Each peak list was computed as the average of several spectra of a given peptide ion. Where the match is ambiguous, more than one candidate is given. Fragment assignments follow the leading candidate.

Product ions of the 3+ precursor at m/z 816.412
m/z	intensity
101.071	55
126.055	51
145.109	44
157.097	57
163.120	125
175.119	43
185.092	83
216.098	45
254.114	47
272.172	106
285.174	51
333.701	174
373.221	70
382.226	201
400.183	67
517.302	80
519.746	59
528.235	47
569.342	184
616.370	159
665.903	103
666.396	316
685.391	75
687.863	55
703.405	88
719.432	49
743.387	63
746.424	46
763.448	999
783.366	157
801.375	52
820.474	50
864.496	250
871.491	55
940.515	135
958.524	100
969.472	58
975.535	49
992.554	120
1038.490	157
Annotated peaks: {"175.119": "y1", "272.172": "y2", "373.221": "y3", "569.342": "y5", "285.174": "y5++", "666.396": "y6", "333.701": "y6++", "763.448": "y7", "382.226": "y7++", "864.496": "y8", "992.554": "y9", "801.375": "b5", "969.472": "b7", "746.424": "y7-NH3", "975.535": "y9-NH3", "517.302": "b3-H3PO4", "616.370": "b4-H3PO4", "703.405": "b5-H3PO4", "783.366": "b5-H2O", "871.491": "b7-H3PO4", "958.524": "b8-H3PO4", "1038.490": "b8-H2O", "519.746": "b8-H2O++", "743.387": "b13-H3PO4++", "157.097": "int. SP-CO", "185.092": "int. SP", "216.098": "int. SQ", "400.183": "int. PSSQ", "528.235": "int. PSSQQ", "101.071": "imm(Q)", "145.109": "whole tag"}
Peptide: [iTRAQ4plex]-RFS[Phospho]VSPASPSSQQTPPPVTPR (prob. 80%); alternatively [iTRAQ4plex]-RFSVS[Phospho]PASPSSQQTPPPVTPR (prob. 15%)
These differ only in where the modification sits.
Taxon: Mus musculus

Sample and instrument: The specimen is from Mus musculus. Fragmented using HCD.